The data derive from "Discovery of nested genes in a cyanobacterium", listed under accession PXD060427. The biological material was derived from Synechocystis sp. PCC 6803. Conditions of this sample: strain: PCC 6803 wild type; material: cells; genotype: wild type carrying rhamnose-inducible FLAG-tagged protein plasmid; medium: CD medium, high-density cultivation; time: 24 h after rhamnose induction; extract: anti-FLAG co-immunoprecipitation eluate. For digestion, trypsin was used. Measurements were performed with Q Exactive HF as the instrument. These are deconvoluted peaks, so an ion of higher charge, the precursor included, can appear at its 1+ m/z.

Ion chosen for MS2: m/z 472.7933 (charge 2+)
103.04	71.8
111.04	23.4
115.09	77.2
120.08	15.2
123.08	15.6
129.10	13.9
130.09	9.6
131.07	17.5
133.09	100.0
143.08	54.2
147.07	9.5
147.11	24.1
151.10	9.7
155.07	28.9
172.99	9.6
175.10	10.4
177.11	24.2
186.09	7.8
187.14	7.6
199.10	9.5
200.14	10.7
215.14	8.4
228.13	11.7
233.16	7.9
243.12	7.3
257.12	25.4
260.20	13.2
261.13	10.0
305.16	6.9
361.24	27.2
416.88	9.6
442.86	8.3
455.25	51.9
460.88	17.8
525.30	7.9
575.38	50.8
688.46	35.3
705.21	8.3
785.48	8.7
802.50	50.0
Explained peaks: {"115.09": "a2", "129.10": "y1-18", "130.09": "y1-17", "143.08": "b2", "147.11": "y1", "186.09": "internal-AN", "187.14": "internal-LT-28", "200.14": "internal-NL-28", "215.14": "internal-LT", "228.13": "internal-NL", "257.12": "b3", "260.20": "y2", "361.24": "y3", "575.38": "y5", "688.46": "y6", "785.48": "y7-17", "802.50": "y7"}
Leading candidate: AANLTITLK (99%)
PTMs: none | Elemental formula: C42H77N11O13 | Theoretical neutral mass: 943.5702 Da | Backbone bonds with an ion: 6 of 8 | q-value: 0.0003 | From protein: Putative thylakoid lumen peptidyl-prolyl cis-trans isomerase sll0408 (sll0408, Q55118) | Protein positions: 102-110 | Species: Synechocystis sp. | Precursor neutral mass: 943.572 Da